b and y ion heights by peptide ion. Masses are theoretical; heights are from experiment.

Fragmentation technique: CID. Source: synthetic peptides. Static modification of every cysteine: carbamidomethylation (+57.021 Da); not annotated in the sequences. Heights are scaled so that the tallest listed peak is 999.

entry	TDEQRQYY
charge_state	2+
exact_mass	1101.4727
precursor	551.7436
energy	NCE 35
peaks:
182.081/280 [y1]
217.082/150 [b2]
345.145/310 [y2]
346.124/130 [b3]
379.185/20 [y5++]
379.675/40 [b6++]
443.706/280 [y6++]
461.207/999 [b7++]
473.203/50 [y3]
474.183/80 [b4]
501.220/30 [y7++]
629.304/140 [y4]
630.284/160 [b5]
757.363/130 [y5]
758.343/450 [b6]
886.405/260 [y6]
921.406/659 [b7]
1001.432/10 [y7]

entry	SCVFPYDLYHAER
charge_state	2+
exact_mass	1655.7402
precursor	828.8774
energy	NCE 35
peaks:
248.070/30 [b2]
304.162/10 [y2]
347.138/140 [b3]
375.199/30 [y3]
494.207/80 [b4]
512.258/90 [y4]
582.278/110 [y9++]
655.812/270 [y10++]
675.321/80 [y5]
677.300/20 [b11++]
705.346/90 [y11++]
741.822/20 [b12++]
754.323/40 [b6]
785.361/40 [y12++]
788.405/130 [y6]
869.350/20 [b7]
903.432/60 [y7]
982.434/20 [b8]
1066.495/60 [y8]
1145.497/30 [b9]
1163.548/999 [y9]
1282.556/40 [b10]
1310.616/180 [y10]
1353.593/20 [b11]
1409.685/40 [y11]
1482.636/20 [b12]

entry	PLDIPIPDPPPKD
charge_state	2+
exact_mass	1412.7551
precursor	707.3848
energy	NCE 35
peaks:
326.171/70 [b3]
359.193/20 [y3]
439.255/110 [b4]
439.735/20 [y8++]
456.245/20 [y4]
536.308/20 [b5]
553.298/999 [y5]
640.866/90 [b12++]
649.392/80 [b6]
668.325/30 [y6]
765.378/40 [y7]
861.472/899 [b8]
975.515/230 [y9]
1088.599/10 [y10]
1203.626/20 [y11]

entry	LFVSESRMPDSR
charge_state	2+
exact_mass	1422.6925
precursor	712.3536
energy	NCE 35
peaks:
261.160/10 [b2]
262.151/490 [y2]
424.706/30 [y7++]
474.231/30 [y4]
524.268/70 [b9++]
582.277/10 [y10++]
605.271/30 [y5]
625.298/10 [b11++]
655.812/20 [y11++]
663.335/10 [b6]
819.436/20 [b7]
848.404/20 [y7]
950.476/30 [b8]
1047.529/40 [b9]
1162.556/999 [b10]
1163.547/519 [y10]
1249.588/10 [b11]

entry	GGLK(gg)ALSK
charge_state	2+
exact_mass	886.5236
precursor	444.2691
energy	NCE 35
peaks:
147.113/110 [y1]
228.134/90 [b3]
234.145/320 [y2]
271.158/50 [b5++]
330.706/80 [y5++]
347.229/200 [y3]
371.216/40 [b7++]
387.248/999 [y6++]
415.758/659 [y7++]
418.266/400 [y4]
470.272/190 [b4]
541.309/190 [b5]
654.393/410 [b6]
660.404/380 [y5]
741.425/260 [b7]
773.488/70 [y6]

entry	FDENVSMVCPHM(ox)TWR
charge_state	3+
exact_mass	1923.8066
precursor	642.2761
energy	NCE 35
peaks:
263.103/80 [b2]
361.198/10 [y2]
373.674/40 [y5++]
392.145/30 [b3]
422.200/50 [y6++]
462.246/10 [y3]
502.215/210 [y7++]
506.188/40 [b4]
551.750/160 [y8++]
605.257/210 [b5]
609.281/20 [y4]
617.270/150 [y9++]
660.786/999 [y10++]
692.289/50 [b6]
710.320/170 [y11++]
767.342/210 [y12++]
823.329/70 [b7]
831.863/290 [y13++]
843.393/100 [y6]
889.376/80 [y14++]
922.398/20 [b8]

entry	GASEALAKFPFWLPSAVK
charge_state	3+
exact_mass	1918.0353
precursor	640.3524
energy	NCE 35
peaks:
216.098/10 [b3]
307.697/30 [y6++]
345.140/30 [b4]
364.701/30 [b8++]
400.737/180 [y7++]
404.250/20 [y4]
416.178/90 [b5]
438.235/30 [b9++]
486.761/110 [b10++]
501.303/639 [y5]
522.797/999 [y9++]
529.262/180 [b6]
560.295/230 [b11++]
596.332/370 [y10++]
600.299/180 [b7]
614.387/350 [y6]
653.335/110 [b12++]
660.379/410 [y11++]
695.898/889 [y12++]
709.877/340 [b13++]
728.394/110 [b8]
752.440/829 [y13++]
758.403/40 [b14++]
787.958/589 [y14++]
800.466/490 [y7]
801.919/250 [b15++]
837.438/20 [b16++]
852.480/250 [y15++]
875.462/410 [b9]
886.972/40 [b17++]
895.996/70 [y16++]
947.535/90 [y8]
972.515/20 [b10]
1044.588/100 [y9]
1119.583/80 [b11]
1191.656/20 [y10]
1305.663/10 [b12]

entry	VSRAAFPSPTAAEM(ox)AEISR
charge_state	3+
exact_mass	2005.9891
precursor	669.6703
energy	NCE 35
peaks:
262.151/280 [y2]
361.679/30 [y6++]
365.206/60 [b7++]
375.235/410 [y3]
408.722/110 [b8++]
414.246/20 [b4]
426.200/90 [y7++]
457.248/50 [b9++]
461.719/100 [y8++]
485.283/180 [b5]
497.237/100 [y9++]
504.278/270 [y4]
507.772/100 [b10++]
543.291/699 [b11++]
547.761/20 [y10++]
575.315/300 [y5]
578.809/500 [b12++]
596.287/829 [y11++]
632.352/509 [b6]
639.803/20 [y12++]
643.330/400 [b13++]
688.330/270 [y13++]
716.848/300 [b14++]
722.350/280 [y6]
752.367/340 [b15++]
761.864/170 [y14++]
797.383/10 [y15++]
816.436/889 [b8]
851.393/400 [y7]
873.430/999 [b17++]
910.952/10 [y17++]
913.489/20 [b9]
916.946/260 [b18++]
922.430/340 [y8]
993.467/110 [y9]
1014.537/60 [b10]
1085.574/50 [b11]
1094.515/40 [y10]
1156.611/50 [b12]
1191.567/50 [y11]
1278.599/10 [y12]

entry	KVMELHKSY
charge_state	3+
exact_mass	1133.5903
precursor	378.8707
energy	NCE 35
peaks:
182.081/94 [y1]
267.637/125 [y4++]
324.179/999 [y5++]
369.702/94 [b6++]
397.208/62 [y3]
433.749/62 [b7++]
454.221/312 [y7++]
477.265/343 [b8++]
488.254/156 [b4]
503.755/406 [y8++]
534.267/94 [y4]

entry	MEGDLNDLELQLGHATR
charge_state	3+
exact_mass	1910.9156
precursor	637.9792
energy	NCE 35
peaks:
261.090/80 [b2]
433.139/20 [b4]
541.284/30 [y5]
569.322/20 [y10++]
626.836/50 [y11++]
654.368/20 [y6]
683.857/50 [y12++]
740.399/110 [y13++]
782.427/10 [y7]
797.913/40 [y14++]
826.424/999 [y15++]
890.945/300 [y16++]
895.511/20 [y8]

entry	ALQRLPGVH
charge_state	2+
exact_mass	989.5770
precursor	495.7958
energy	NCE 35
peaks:
156.077/210 [y1]
185.128/20 [b2]
255.145/20 [y2]
312.167/40 [y3]
313.187/10 [b3]
368.727/20 [b7++]
403.735/180 [y7++]
409.219/340 [y4]
418.261/50 [b8++]
460.277/120 [y8++]
469.288/120 [b4]
522.303/30 [y5]
582.372/340 [b5]
678.405/70 [y6]
679.425/60 [b6]
736.446/60 [b7]
806.463/110 [y7]
835.515/999 [b8]

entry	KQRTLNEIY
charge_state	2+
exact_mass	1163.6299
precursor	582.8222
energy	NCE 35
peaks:
182.081/10 [y1]
295.165/30 [y2]
371.222/30 [b6++]
413.262/50 [b3]
435.743/230 [b7++]
492.285/999 [b8++]
514.310/10 [b4]
518.775/20 [y8++]
538.251/20 [y4]
627.394/40 [b5]
741.437/50 [b6]
870.479/80 [b7]
908.484/30 [y7]
983.563/30 [b8]
1036.542/90 [y8]